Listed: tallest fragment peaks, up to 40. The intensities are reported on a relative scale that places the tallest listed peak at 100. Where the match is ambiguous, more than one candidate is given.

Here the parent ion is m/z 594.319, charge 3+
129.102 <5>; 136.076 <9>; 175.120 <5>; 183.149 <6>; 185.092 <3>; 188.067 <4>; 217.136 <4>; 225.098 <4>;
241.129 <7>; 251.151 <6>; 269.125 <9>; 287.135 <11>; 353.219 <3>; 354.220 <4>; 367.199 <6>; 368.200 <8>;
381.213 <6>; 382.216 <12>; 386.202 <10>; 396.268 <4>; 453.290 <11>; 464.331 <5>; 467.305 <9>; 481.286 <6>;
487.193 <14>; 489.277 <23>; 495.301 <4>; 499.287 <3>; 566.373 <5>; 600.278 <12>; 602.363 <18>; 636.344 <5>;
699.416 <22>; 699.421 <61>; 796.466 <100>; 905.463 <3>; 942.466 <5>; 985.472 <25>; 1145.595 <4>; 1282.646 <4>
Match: [Carbamyl]-GSVVLHSFDPPITNVR [85%]
PTMs: carbamylation on the N-terminus
Formula: C79H125N23O24
Monoisotopic mass: 1779.9268 Da
Intensity explained: 58%
Order taken from the database: G1-S2, S7-D9, T13-V15
Labelled peaks:
129.102 <5> ?; 136.076 <9> ?; 175.120 <5> y1; 183.149 <6> ?; 185.092 <3> ?; 188.067 <4> b2; 217.136 <4> ?; 225.098 <4> int. HS;
241.129 <7> ?; 251.151 <6> int. LH; 269.125 <9> b3-H2O; 287.135 <11> b3; 353.219 <3> ?; 354.220 <4> ?; 367.199 <6> ?; 368.200 <8> ?;
381.213 <6> ?; 382.216 <12> ?; 386.202 <10> b4; 396.268 <4> ?; 453.290 <11> ?; 464.331 <5> ?; 467.305 <9> ?; 481.286 <6> ?;
487.193 <14> int. HSFD; 489.277 <23> y4; 495.301 <4> ?; 499.287 <3> b5; 566.373 <5> ?; 600.278 <12> ?; 602.363 <18> y5; 636.344 <5> b6;
699.416 <22> y6; 699.421 <61> ?; 796.466 <100> y7; 905.463 <3> ?; 942.466 <5> ?; 985.472 <25> b9; 1145.595 <4> y10; 1282.646 <4> y11

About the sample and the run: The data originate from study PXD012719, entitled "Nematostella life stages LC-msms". The specimen is from Nematostella vectensis. Digested with trypsin. Spectra from Q Exactive. Charge deconvolution was applied to those fragments whose charge was readable.